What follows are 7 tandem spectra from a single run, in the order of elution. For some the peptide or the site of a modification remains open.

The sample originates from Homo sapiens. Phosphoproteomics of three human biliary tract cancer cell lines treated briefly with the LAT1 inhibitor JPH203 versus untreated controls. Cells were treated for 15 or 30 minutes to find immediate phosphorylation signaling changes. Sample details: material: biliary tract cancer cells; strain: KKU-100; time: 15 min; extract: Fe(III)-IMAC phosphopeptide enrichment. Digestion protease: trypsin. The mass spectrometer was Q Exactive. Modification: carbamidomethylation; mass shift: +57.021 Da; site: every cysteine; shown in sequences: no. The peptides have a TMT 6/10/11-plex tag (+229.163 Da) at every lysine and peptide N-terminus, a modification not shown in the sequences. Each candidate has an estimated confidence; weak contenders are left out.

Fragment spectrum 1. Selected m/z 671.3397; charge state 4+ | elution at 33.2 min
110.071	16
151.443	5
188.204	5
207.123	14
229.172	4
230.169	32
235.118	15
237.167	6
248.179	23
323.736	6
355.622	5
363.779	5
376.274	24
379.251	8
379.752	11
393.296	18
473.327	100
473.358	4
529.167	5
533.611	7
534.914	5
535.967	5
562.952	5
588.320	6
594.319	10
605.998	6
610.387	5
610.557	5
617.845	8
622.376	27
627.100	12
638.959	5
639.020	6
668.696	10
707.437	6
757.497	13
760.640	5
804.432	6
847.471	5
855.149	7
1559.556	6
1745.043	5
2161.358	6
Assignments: 376.274: y1 +K, 473.327: y2 +P, 237.167: y2^2, 610.387: y3 +H, 707.437: y4 +P, 757.497: b3-98, 379.251: b3-98^2, 110.071: imm. H, 230.169: whole tag
Best candidate: SKT(+79.97)PSRQSHSSSS(+79.97)PHPK 0.20 / SKT(+79.97)PSRQSHS(+79.97)SSSPHPK 0.10 / SKT(+79.97)PSRQS(+79.97)HSSSSPHPK 0.10 / SKT(+79.97)PS(+79.97)RQSHSSSSPHPK 0.05
The peaks do not settle the modification site.

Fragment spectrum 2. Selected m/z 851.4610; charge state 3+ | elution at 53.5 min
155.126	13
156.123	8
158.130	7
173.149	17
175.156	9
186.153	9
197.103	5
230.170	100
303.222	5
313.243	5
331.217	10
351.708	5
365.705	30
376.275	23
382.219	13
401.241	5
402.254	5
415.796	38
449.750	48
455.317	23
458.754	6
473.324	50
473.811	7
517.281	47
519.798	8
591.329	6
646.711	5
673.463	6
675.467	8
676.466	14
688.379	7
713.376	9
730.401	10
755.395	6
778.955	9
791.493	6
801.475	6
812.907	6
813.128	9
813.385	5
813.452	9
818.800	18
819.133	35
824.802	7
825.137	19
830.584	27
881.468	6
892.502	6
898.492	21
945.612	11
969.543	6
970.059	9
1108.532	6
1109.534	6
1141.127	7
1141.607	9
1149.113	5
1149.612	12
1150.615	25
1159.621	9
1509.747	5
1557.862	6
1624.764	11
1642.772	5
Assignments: 376.275: y1 +K, 473.324: y2 +P, 830.584: y3 +K, 415.796: y3^2, 945.612: y4 +D, 778.955: y11^2, 331.217: b1 +T, 402.254: b2 +A, 517.281: b3 +D, 730.401: b5 +GR, 365.705: b5^2, 455.317: y2-18, 713.376: b5-17, 898.492: b7-98, 449.750: b7-98^2, 755.395: b14-98^2, 812.907: b15-98^2, 303.222: a1, 818.800: precursor-98^3, 230.170: whole tag, 819.133: precursor-98^3+i
Best candidate: TADGRVS(+79.97)PAGGTLDDKPK 0.99
Elemental formula: C98[13C]12H186N26[15N]3O37P
Source protein: HMG box transcription factor BBX (BBX, Q8WY36)
Order not shown by the fragments: G4-R5, V6-S7, P8-D14

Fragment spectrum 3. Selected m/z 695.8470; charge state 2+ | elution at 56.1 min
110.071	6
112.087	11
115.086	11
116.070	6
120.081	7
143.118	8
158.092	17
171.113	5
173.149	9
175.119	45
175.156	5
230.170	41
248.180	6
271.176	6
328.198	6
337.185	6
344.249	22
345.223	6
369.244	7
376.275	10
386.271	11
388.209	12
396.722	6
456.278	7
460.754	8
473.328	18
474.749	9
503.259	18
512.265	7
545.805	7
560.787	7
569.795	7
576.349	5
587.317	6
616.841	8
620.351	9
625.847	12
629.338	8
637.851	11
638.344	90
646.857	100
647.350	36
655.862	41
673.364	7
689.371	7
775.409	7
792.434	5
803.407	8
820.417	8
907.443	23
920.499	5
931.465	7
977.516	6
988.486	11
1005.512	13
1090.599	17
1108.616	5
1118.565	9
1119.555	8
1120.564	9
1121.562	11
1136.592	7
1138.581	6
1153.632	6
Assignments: 175.119: y1 +R, 345.223: y3 +GI, 620.351: y5 +FQ, 386.271: b1 +R, 158.092: y1-17, 271.176: y2-17, 328.198: y3-17, 689.371: y6-98, 907.443: y8-98, 456.278: b2-17, 587.317: b3-17, 673.364: b4-98, 337.185: b4-98^2, 820.417: b5-98, 474.749: b6-98^2, 1005.512: b7-98, 503.259: b7-98^2, 576.349: a3, 646.857: precursor-98^2, 112.087: imm. R-17, 120.081: imm. F, 230.170: whole tag
Best candidate: RSMS(+79.97)FQGIR 0.99
Elemental formula: C53[13C]4H97N17[15N]O18PS
Source protein: Desmoplakin (DSP, P15924)
Order not shown by the fragments: S2-S4, F5-Q6, G7-I8

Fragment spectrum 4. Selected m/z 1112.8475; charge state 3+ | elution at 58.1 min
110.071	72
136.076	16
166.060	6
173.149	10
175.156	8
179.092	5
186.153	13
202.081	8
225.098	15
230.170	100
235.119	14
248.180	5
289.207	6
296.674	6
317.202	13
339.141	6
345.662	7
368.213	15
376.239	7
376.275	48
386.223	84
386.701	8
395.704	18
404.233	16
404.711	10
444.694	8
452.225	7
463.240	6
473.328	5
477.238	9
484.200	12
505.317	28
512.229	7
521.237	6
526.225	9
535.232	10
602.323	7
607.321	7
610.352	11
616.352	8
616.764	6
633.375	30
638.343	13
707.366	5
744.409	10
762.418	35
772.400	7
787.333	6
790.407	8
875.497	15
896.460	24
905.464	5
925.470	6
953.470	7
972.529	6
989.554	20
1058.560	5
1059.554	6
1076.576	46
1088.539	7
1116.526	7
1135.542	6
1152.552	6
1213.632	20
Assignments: 376.275: y1 +K, 505.317: y2 +E, 633.375: y3 +Q, 762.418: y4 +E, 875.497: y5 +L, 1076.576: y7 +SN, 1213.632: y8 +H, 607.321: y8^2, 317.202: b1 +S, 404.233: b2 +S, 638.343: b4 +PH, 535.232: b7^2 +S(+79.97)TY, 616.764: b8^2 +Y, 616.352: y3-17, 744.409: y4-18, 1058.560: y7-18, 1059.554: y7-17, 386.223: b2-18, 787.333: b5-18, 404.711: b6-98^2, 444.694: b6-18^2, 526.225: b7-18^2, 289.207: a1, 376.239: a2, 610.352: a4, 202.081: internal-SN, 225.098: internal-HS, 235.119: internal-PH, 339.141: internal-HSN, 452.225: internal-IHSN, 110.071: imm. H, 136.076: imm. Y, 230.170: whole tag
Best candidate: SSPHS(+79.97)TYYMGQSSSGGSIHSNLEQEK 0.65 / SSPHST(+79.97)YYMGQSSSGGSIHSNLEQEK 0.15 / SSPHSTYYMGQSSSGGS(+79.97)IHSNLEQEK 0.10
The peaks do not settle the modification site.
Source protein: Kinase D-interacting substrate of 220 kDa (KIDINS220, Q9ULH0)

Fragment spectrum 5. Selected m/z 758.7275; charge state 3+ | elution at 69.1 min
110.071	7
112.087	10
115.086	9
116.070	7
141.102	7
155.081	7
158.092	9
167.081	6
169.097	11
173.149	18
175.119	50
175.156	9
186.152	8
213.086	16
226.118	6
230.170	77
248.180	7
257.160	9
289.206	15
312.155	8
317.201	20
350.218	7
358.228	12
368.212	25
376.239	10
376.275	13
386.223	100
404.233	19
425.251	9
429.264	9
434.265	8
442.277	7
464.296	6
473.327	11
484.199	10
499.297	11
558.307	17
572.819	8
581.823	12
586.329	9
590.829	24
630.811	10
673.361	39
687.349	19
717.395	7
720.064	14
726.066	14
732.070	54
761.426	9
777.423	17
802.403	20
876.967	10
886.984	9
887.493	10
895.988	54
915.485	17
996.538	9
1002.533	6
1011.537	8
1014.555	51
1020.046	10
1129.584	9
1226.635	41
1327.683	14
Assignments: 175.119: y1 +R, 442.277: y4 +PAV, 499.297: y5 +G, 586.329: y6 +S, 673.361: y7 +S, 802.403: y8 +E, 915.485: y9 +L, 1014.555: y10 +V, 1129.584: y11 +D, 1226.635: y12 +P, 1327.683: y13 +T, 895.988: y17^2, 317.201: b1 +S, 484.199: b2 +S(+79.97), 630.811: b9^2, 158.092: y1-17, 257.160: y2-17, 425.251: y4-17, 996.538: y10-18, 886.984: y17-18^2, 386.223: b2-98, 581.823: b9-98^2, 289.206: a1, 726.066: precursor-98^3, 141.102: internal-PA-28, 155.081: internal-GP, 169.097: internal-PA, 213.086: internal-PD, 226.118: internal-GPA, 312.155: internal-PDV, 464.296: internal-PPLR, 112.087: imm. R-17, 230.170: whole tag, 887.493: y17-18^2+i
Best candidate: SS(+79.97)PPLRTPDVLESSGPAVR 0.65 / SSPPLRT(+79.97)PDVLESSGPAVR 0.30
The peaks do not settle the modification site.
Source protein: Ribosomal protein S6 kinase alpha-4 (RPS6KA4, O75676)

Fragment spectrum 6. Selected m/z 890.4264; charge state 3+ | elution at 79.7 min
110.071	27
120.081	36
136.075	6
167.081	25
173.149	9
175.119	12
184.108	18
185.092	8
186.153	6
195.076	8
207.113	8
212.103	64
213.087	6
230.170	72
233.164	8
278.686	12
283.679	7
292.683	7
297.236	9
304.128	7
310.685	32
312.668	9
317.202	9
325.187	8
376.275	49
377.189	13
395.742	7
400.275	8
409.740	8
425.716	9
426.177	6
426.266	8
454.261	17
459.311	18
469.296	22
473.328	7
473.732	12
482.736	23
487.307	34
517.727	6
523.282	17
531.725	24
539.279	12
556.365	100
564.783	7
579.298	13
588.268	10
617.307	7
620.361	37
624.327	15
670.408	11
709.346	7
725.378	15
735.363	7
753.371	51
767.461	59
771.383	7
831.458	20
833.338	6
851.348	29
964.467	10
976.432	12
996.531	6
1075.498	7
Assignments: 376.275: y1 +K, 620.361: y3 +PM(+15.99), 310.685: y3^2, 831.458: y5 +PN, 317.202: b1 +S, 454.261: b2 +H, 851.348: b5 +S(+79.97)TE, 426.177: b5^2, 531.725: b7^2 +PN, 588.268: b8^2 +L, 459.311: y2-64, 556.365: y3-64, 278.686: y3-64^2, 670.408: y4-64, 767.461: y5-64, 996.531: y7-64, 523.282: b3-98, 624.327: b4-98, 312.668: b4-98^2, 753.371: b5-98, 833.338: b5-18, 377.189: b5-98^2, 425.716: b6-98^2, 964.467: b7-98, 482.736: b7-98^2, 539.279: b8-98^2, 426.266: a2, 184.108: internal-PN-28, 185.092: internal-DP-28, 212.103: internal-PN, 213.087: internal-DP, 325.187: internal-PNL, 110.071: imm. H, 120.081: imm. F, 230.170: whole tag
Best candidate: SHS(+79.97)TEPNLSSFLNDPNPM(+15.99)K 0.95
Elemental formula: C106[13C]8H180N27[15N]2O40PS
Source protein: LIM and calponin homology domains-containing protein 1 (LIMCH1, Q9UPQ0)
Order not shown by the fragments: S3-E5, P6-N7, S9-D14, P15-N16, P17-M18

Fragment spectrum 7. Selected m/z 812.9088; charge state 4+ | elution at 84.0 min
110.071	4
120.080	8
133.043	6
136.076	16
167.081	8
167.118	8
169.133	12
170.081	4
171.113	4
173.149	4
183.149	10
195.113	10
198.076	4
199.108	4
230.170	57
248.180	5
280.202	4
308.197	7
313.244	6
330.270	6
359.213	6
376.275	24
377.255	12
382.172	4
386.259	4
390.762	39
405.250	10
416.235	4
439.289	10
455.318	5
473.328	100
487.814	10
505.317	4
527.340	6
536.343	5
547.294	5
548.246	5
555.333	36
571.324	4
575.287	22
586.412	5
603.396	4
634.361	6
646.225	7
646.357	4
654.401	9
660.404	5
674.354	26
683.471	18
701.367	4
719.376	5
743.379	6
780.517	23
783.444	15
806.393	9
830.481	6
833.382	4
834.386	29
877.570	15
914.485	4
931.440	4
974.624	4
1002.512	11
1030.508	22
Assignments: 376.275: y1 +K, 473.328: y2 +P, 586.412: y3 +L, 683.471: y4 +P, 780.517: y5 +P, 390.762: y5^2, 877.570: y6 +P, 439.289: y6^2, 974.624: y7 +P, 487.814: y7^2, 536.343: y8^2 +P, 359.213: b1 +E, 575.287: b3 +SE, 674.354: b4 +V, 834.386: b5 +C, 931.440: b6 +P, 1030.508: b7 +V, 455.318: y2-18, 547.294: a3, 646.357: a4, 806.393: a5, 1002.512: a7, 167.118: internal-PP-28, 171.113: internal-PT-28, 195.113: internal-PP, 199.108: internal-PT, 308.197: internal-PPL, 405.250: internal-PPPL, 133.043: imm. C(cam), 230.170: whole tag
Best candidate: ESEVCPVPTNS(+79.97)PS(+79.97)PPPLPPPPPLPK 0.75 / ESEVCPVPT(+79.97)NS(+79.97)PSPPPLPPPPPLPK 0.15 / ESEVCPVPT(+79.97)NSPS(+79.97)PPPLPPPPPLPK 0.10
The peaks do not settle the modification site.
Source protein: Zinc finger and BTB domain-containing protein 21 (ZBTB21, Q9ULJ3)